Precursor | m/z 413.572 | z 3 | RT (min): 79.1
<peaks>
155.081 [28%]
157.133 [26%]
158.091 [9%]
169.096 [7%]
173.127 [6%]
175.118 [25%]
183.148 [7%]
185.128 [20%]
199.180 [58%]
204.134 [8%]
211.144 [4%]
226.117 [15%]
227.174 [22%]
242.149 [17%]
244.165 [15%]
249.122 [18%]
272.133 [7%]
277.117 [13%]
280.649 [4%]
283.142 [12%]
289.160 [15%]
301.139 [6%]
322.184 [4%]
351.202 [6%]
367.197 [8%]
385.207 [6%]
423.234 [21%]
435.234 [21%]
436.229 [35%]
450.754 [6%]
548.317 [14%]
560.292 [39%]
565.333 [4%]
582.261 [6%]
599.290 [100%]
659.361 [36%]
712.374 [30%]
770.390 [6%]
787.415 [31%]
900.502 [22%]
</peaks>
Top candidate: GPAILQVHTFR, 0.99
Modifications: none; Elemental formula: C57H91N17O14; Matched intensity: 35%; Backbone bonds with an ion: 9 of 10; Stretches of unproven order: G1-P2
Matched peaks:
155.081  b2
158.091  y1-17
175.118  y1
226.117  b3
272.133  y4-17^2
280.649  y4^2
322.184  y2
385.207  y6-18^2
423.234  y3
450.754  y7^2
560.292  y4
659.361  y5
770.390  y6-17
787.415  y6
900.502  y7

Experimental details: enzyme=trypsin. Instrument | Q Exactive.